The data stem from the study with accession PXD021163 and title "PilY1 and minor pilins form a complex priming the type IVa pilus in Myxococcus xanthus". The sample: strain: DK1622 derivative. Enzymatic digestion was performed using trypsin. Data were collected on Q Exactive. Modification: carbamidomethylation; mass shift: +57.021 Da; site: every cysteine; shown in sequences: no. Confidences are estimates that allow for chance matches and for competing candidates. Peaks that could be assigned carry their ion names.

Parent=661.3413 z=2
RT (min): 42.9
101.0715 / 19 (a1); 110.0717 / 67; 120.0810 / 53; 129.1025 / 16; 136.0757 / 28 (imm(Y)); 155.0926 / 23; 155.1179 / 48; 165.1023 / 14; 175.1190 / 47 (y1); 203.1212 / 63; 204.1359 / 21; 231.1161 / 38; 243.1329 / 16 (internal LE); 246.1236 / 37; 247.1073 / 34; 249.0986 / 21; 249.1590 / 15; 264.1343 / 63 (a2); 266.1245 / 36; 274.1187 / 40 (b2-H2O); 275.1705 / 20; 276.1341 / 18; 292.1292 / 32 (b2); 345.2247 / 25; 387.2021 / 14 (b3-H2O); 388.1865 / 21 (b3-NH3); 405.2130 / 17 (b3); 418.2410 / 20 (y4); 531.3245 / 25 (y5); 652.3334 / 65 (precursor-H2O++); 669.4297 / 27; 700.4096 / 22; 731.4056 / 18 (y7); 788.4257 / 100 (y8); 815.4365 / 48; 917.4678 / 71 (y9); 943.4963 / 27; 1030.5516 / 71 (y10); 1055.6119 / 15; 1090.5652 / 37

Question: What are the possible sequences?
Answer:
1. QYLEGAELTAAR: high

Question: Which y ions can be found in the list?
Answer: y1, y4, y5, y7, y8, y9 and y10.

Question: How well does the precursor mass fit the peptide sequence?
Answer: Calc. m/z 661.3410, error +0.5 ppm.

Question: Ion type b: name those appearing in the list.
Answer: b2 and b3.